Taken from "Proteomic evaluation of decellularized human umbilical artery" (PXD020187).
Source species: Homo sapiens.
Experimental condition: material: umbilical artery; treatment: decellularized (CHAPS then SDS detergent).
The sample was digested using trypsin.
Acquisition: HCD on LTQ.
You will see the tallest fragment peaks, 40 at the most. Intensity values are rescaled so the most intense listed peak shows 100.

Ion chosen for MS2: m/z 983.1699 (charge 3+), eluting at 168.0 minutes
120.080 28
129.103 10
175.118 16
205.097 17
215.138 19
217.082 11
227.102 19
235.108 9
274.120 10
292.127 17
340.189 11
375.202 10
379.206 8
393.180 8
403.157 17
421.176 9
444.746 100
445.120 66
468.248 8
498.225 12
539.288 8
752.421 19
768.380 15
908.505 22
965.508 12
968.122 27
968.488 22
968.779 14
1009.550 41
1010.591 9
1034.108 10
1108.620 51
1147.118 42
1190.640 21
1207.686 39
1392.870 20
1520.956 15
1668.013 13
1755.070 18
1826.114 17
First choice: FGSEFSPELQASFQK(+57.02)VVTGVANALAHR - 35%
Marked peaks:
ion	m/z
y1	175.118
y7	752.421
y9	908.505
y10	1009.550
y11	1108.620
y12	1207.686
y21^2	1147.118
y22^2	1190.640
b2	205.097
b3	292.127
b4	421.176
b3-H2O	274.120
b4-H2O	403.157
a4	393.180
internal-SE	217.082
internal-PE	227.102
internal-FS	235.108
internal-PEL	340.189
internal-PELQ	468.248
internal-PELQA	539.288
imm. F	120.080